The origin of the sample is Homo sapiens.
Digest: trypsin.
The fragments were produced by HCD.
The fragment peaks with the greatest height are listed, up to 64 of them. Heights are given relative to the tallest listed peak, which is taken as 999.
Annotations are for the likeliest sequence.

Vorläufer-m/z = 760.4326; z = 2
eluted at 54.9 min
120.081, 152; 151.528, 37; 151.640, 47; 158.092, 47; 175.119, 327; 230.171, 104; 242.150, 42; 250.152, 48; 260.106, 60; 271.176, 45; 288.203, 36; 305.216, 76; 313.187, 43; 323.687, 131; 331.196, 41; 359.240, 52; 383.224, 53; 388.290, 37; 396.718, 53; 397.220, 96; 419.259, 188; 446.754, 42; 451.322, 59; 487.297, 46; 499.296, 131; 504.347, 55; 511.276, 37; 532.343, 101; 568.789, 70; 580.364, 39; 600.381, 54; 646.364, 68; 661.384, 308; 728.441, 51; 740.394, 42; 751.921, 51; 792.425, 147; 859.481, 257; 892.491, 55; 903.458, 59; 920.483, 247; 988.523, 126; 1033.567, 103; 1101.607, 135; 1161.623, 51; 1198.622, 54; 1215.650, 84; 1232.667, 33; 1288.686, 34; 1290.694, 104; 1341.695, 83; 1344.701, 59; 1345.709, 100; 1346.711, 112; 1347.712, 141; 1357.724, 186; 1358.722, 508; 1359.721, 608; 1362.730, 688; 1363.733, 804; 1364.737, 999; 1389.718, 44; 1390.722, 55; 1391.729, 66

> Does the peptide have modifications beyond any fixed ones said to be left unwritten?
Yes, as follows: a TMTpro tag on the N-terminus.

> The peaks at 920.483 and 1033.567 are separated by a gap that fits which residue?
It works out to 113.084, which fits leucine or isoleucine (L/I) (residue mass 113.084).

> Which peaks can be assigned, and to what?
175.119 y1 +R
288.203 y2 +I
359.240 y3 +A
487.297 y4 +Q
600.381 y5 +L
728.441 y6 +Q
859.481 y7 +M
988.523 y8 +E
1101.607 y9 +I
419.259 b1 +[TMTpro]-N
532.343 b2 +I
661.384 b3 +E
792.425 b4 +M
920.483 b5 +Q
1033.567 b6 +L
1161.623 b7 +Q
1232.667 b8 +A
158.092 y1-NH3
271.176 y2-NH3
903.458 b5-NH3
504.347 a2
892.491 a5
751.921 p-NH3++
313.187 internal-LQA
305.216 whole tag

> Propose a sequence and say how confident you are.
[TMTpro]-NIEMQLQAIR - 0.99

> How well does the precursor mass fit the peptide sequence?
m/z calculated: 760.4329. Resulting error: -0.4 ppm.